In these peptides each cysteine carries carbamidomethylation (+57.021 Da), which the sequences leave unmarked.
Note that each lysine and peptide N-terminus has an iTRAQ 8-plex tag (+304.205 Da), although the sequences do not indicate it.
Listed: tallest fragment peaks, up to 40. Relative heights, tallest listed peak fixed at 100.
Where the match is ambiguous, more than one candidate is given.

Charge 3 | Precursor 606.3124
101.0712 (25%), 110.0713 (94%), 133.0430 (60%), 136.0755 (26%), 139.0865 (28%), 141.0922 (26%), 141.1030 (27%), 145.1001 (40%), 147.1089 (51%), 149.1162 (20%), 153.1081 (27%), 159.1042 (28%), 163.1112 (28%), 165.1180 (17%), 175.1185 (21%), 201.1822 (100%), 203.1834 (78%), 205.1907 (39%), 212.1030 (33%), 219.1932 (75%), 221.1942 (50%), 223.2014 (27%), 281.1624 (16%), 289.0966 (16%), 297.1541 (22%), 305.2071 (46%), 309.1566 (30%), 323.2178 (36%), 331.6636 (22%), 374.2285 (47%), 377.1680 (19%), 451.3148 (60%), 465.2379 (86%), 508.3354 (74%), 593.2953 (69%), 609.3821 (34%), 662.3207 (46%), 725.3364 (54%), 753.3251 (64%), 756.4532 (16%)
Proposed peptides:
1. CQCPPNFTGK [confident]
Modifications: only the fixed ones | Precursor mass error: -3.7 ppm | Intensity explained: 32% | Bonds covered: 7 of 9 | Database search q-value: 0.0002
Ions assigned: imm. Q 101.0712; imm. C(cam) 133.0430; y1+ 451.3148; b1+ 465.2379; y2+ 508.3354; b2+ 593.2953; y3+ 609.3821; a3+ 725.3364; b3+ 753.3251; y4+ 756.4532

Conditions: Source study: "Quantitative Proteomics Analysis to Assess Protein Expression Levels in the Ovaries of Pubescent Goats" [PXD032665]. Taxon: Capra hircus. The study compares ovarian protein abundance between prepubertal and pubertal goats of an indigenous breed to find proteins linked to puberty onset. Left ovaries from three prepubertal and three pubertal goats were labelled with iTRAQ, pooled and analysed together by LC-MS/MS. Recorded for this sample: strain: Anhui white goat; material: ovary; itraq mix: prepubertal and pubertal ovaries. The protease used was trypsin. Tandem mass spectra were obtained on Q Exactive HF.